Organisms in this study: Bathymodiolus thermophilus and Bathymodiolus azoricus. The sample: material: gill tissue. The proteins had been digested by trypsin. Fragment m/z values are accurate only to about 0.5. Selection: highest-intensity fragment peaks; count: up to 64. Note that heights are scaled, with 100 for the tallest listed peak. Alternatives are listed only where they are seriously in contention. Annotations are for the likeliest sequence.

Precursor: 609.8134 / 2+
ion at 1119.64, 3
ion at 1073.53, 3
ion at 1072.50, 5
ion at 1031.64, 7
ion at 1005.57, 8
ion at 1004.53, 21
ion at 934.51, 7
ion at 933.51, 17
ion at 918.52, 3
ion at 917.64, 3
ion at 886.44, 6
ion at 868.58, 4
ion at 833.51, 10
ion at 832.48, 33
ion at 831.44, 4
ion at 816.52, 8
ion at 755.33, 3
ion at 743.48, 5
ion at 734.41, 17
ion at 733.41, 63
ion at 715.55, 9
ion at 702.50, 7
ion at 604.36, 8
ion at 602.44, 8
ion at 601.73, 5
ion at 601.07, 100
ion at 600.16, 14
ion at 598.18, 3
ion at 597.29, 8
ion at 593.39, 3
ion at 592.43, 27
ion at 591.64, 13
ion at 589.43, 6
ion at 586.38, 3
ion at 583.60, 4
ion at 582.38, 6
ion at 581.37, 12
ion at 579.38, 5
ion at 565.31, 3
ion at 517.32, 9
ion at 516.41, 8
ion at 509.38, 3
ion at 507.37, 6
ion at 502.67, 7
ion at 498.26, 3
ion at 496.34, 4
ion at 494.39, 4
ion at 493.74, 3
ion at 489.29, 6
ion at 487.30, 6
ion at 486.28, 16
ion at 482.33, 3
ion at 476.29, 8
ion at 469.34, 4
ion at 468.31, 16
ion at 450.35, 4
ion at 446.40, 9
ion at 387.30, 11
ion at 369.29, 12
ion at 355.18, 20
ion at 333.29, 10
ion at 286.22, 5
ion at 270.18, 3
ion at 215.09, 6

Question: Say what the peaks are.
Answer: 476.29: y(4), 589.43: y(5) +L, 702.50: y(6) +L, 831.44: y(7) +E, 581.37: y(10)²⁺ +ENS, 517.32: b(5), 743.48: b(7) +LL, 1072.50: b(10) +EIS, 601.07: p-H2O²⁺, 1073.53: b(10)+i

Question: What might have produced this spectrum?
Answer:
1. GENSELLEISK | 0.99

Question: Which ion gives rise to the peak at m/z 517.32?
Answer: That's b(5) at m/z 517.32, in other words the first 5 residues (GENSE), charge 1+.

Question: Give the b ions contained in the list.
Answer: b5, b7 and b10.

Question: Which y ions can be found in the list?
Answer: y4, y5, y6, y7 and y10.

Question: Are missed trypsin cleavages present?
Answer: It has none.